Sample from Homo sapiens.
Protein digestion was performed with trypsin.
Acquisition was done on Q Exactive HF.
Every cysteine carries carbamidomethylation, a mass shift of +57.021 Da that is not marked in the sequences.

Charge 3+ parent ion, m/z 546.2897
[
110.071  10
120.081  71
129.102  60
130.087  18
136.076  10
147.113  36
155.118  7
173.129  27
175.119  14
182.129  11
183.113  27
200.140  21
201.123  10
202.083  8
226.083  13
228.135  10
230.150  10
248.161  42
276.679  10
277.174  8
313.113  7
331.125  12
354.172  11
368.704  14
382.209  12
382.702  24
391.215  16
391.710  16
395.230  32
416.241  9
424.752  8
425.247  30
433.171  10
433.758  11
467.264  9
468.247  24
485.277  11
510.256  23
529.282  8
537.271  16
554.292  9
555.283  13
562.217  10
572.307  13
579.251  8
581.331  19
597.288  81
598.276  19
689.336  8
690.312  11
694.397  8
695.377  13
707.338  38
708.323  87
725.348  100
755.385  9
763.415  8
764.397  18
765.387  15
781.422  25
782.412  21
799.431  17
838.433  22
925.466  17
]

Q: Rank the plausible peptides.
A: QVKEINSLQSDFTK, 0.99

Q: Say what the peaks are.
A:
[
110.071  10 unassigned
120.081  71 imm. F
129.102  60 y1-H2O
130.087  18 y1-NH3
136.076  10 unassigned
147.113  36 y1
155.118  7 unassigned
173.129  27 int SL-CO
175.119  14 unassigned
182.129  11 unassigned
183.113  27 int SL-H2O
200.140  21 a2
201.123  10 int SL
202.083  8 int NS
226.083  13 unassigned
228.135  10 b2
230.150  10 y2-H2O
248.161  42 y2
276.679  10 unassigned
277.174  8 unassigned
313.113  7 int QSD-H2O
331.125  12 int QSD
354.172  11 y6-H2O^2
368.704  14 unassigned
382.209  12 unassigned
382.702  24 unassigned
391.215  16 b7-H2O^2
391.710  16 b7-NH3^2
395.230  32 y3
416.241  9 unassigned
424.752  8 unassigned
425.247  30 unassigned
433.171  10 unassigned
433.758  11 unassigned
467.264  9 b4-H2O
468.247  24 b4-NH3
485.277  11 b4
510.256  23 y4
529.282  8 unassigned
537.271  16 unassigned
554.292  9 unassigned
555.283  13 unassigned
562.217  10 unassigned
572.307  13 unassigned
579.251  8 unassigned
581.331  19 b5-NH3
597.288  81 y5
598.276  19 unassigned
689.336  8 unassigned
690.312  11 unassigned
694.397  8 unassigned
695.377  13 b6-NH3
707.338  38 y6-H2O
708.323  87 y6-NH3
725.348  100 y6
755.385  9 unassigned
763.415  8 unassigned
764.397  18 unassigned
765.387  15 unassigned
781.422  25 b7-H2O
782.412  21 b7-NH3
799.431  17 b7
838.433  22 y7
925.466  17 y8
]

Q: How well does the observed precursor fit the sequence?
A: The error is +0.3 ppm relative to the theoretical m/z of 546.2895.

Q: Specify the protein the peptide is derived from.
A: Laminin subunit alpha-3 (LAMA3, Q16787), residues 2069 to 2082.